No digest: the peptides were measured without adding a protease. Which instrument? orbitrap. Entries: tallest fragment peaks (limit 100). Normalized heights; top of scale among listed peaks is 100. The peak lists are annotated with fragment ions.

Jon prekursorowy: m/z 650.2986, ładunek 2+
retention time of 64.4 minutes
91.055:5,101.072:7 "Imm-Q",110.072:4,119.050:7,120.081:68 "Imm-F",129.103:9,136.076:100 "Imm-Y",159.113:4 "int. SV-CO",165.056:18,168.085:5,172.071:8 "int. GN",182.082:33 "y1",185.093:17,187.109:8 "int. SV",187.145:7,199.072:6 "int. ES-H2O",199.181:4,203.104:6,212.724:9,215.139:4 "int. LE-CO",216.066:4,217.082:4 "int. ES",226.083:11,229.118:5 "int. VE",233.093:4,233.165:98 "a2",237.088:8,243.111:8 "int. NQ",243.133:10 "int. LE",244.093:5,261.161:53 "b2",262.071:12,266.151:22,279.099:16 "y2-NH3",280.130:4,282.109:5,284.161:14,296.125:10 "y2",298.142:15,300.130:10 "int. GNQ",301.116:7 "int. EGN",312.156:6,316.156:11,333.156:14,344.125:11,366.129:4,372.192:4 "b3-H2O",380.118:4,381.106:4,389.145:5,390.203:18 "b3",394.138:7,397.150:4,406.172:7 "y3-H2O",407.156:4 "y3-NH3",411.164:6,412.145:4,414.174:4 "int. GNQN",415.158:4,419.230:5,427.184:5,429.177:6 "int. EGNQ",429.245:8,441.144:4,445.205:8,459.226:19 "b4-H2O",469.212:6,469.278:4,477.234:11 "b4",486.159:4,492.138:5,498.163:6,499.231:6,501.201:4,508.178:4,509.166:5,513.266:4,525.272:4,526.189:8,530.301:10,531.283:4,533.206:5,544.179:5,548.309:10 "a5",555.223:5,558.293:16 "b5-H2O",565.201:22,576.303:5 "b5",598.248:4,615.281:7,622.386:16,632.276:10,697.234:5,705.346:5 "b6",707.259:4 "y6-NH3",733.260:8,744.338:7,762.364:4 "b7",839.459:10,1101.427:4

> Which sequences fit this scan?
{"FLESVEGNQNY": "very strong"}

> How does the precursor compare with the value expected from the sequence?
Using the theoretical m/z of 650.2962, one obtains an error of +3.7 ppm.